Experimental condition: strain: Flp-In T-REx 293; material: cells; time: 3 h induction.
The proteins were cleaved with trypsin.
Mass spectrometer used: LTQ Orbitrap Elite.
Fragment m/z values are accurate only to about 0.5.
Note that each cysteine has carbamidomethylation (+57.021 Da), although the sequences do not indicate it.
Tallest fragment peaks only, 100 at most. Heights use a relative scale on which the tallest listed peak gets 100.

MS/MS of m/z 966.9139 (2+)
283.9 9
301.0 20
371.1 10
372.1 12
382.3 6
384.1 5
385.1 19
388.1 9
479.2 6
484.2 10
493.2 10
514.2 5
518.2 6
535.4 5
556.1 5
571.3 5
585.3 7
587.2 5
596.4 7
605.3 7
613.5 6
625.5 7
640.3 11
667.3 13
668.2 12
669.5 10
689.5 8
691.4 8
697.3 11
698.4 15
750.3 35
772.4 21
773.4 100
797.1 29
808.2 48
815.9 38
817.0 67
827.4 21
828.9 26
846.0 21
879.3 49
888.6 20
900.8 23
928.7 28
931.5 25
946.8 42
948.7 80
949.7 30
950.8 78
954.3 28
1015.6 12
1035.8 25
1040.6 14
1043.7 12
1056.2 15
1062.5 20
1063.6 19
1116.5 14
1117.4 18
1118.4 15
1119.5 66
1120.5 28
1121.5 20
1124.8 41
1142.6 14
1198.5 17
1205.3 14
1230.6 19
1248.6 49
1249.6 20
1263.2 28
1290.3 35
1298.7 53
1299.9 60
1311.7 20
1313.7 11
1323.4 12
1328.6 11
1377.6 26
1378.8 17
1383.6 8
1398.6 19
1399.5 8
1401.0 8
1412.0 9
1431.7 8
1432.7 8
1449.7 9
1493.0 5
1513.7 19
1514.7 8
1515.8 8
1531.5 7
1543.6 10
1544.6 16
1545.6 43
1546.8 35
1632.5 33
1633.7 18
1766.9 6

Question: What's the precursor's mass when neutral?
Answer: Take the m/z, subtract 1.00728, multiply what remains by 2, and you get 1931.813 Da.

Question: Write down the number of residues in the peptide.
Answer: A total of 17 residues.

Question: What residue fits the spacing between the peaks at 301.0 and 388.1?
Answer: Peak-to-peak difference 87.1; matches serine (S), residue mass 87.0.

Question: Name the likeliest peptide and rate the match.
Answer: WNSPAEEGSSDCEVFSK(+4)
Confidence: 0.99

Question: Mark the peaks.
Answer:
b2-NH3 283.9
b2 301.0
b3-NH3 371.1
y3 385.1
b3 388.1
y8-H2O²⁺ 479.2
y4 484.2
b5 556.1
y5-NH3 596.4
y5 613.5
b6-H2O 667.3
y12²⁺ 689.5
y6 773.4
b7-NH3 797.1
y15²⁺ 817.0
y7 888.6
y9 1062.5
y10 1119.5
y10 iso1 1120.5
b11-H2O 1142.6
y11 1248.6
y11 iso1 1249.6
y12 1377.6
b13 1449.7
b14-NH3 1531.5
y14 1545.6
y14 iso1 1546.8
y15 1632.5
y15 iso1 1633.7

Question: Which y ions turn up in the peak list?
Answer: y3, y4, y5, y6, y7, y9, y10, y11, y12, y14 and y15.

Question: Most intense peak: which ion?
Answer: m/z 773.4, ion y6, the last 6 residues (CEVFSK), charge 1+.